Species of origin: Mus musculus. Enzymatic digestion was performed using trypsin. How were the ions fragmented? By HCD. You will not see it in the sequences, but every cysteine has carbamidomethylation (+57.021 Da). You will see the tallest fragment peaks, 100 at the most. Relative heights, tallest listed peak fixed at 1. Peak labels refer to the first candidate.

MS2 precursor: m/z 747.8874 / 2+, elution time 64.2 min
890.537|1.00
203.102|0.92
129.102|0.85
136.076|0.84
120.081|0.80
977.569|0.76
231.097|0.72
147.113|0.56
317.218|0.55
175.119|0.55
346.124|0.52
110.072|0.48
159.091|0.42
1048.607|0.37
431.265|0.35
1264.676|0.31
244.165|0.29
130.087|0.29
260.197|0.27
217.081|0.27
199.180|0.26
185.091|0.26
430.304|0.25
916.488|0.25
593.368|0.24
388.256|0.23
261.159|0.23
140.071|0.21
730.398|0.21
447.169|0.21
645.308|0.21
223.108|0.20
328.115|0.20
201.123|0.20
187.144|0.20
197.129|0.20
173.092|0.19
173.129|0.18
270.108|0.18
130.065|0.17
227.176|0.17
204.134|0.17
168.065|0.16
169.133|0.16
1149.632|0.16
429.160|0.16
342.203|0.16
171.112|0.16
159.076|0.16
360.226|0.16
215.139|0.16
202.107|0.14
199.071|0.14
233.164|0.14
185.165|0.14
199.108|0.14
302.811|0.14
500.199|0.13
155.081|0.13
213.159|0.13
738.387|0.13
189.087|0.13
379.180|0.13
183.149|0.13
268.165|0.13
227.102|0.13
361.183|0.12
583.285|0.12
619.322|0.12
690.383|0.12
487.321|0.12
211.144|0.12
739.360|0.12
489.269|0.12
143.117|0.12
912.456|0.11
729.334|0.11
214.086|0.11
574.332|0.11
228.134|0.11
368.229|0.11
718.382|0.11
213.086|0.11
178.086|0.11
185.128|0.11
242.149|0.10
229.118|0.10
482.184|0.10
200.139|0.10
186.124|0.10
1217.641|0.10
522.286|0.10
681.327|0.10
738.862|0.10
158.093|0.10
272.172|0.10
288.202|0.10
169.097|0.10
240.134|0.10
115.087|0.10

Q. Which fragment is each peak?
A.
- y1 +K, 147.113
- y2 +L, 260.197
- y3 +G, 317.218
- y4 +I, 430.304
- y5 +Y, 593.368
- y8 +PSI, 890.537
- y9 +S, 977.569
- y10 +A, 1048.607
- y11 +T, 1149.632
- y12 +D, 1264.676
- b2 +TE, 231.097
- b3 +D, 346.124
- b4 +T, 447.169
- y1-H2O, 129.102
- y1-NH3, 130.087
- b2-H2O, 213.086
- b3-H2O, 328.115
- b4-H2O, 429.160
- b5-H2O, 500.199
- a2, 203.102
- imm Y, 136.076

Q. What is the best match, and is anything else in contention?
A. TEDTASPSIYIGLK
Certainty: 99%
Other contenders: none

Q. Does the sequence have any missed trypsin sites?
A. No missed cleavages.